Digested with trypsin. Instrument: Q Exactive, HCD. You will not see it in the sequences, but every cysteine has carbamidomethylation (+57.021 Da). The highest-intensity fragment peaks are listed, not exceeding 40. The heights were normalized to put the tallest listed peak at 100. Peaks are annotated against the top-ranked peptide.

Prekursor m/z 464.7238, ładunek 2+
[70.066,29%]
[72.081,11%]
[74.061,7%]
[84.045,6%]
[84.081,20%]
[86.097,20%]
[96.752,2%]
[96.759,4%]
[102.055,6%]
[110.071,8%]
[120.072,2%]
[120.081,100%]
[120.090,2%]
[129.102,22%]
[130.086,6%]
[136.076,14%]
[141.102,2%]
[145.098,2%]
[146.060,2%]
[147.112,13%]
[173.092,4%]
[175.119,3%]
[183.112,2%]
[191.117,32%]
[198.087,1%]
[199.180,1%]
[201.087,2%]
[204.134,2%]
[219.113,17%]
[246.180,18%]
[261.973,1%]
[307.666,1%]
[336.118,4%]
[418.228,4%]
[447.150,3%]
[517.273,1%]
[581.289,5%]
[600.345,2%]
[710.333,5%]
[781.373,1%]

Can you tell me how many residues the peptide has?
It has 8 residues.

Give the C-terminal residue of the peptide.
It is lysine (K).

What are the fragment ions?
ion	m/z
y1	147.112
y2	246.180
y4	418.228
y5	581.289
y6	710.333
y7	781.373
b2	219.113
y1-H2O	129.102
y1-NH3	130.086
a2	191.117
internal-AE-CO	173.092
internal-AE	201.087
internal-YGD	336.118
V immonium	72.081
E-H2O immonium	84.045
K-NH3 immonium	84.081
E immonium	102.055
F immonium	120.081
Y immonium	136.076

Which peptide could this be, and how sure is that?
FAEYGDVK
Confidence in the match: 99%
Next best: -

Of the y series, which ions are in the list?
y1, y2, y4, y5, y6 and y7.

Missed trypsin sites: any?
Zero missed sites.

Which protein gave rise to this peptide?
RNA-binding protein 8A (TRIADDRAFT_63736, B3RRM4, Trichoplax adhaerens), residues 94 to 101.

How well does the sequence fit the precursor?
Error in ppm: -0.8 (calculated m/z 464.7242).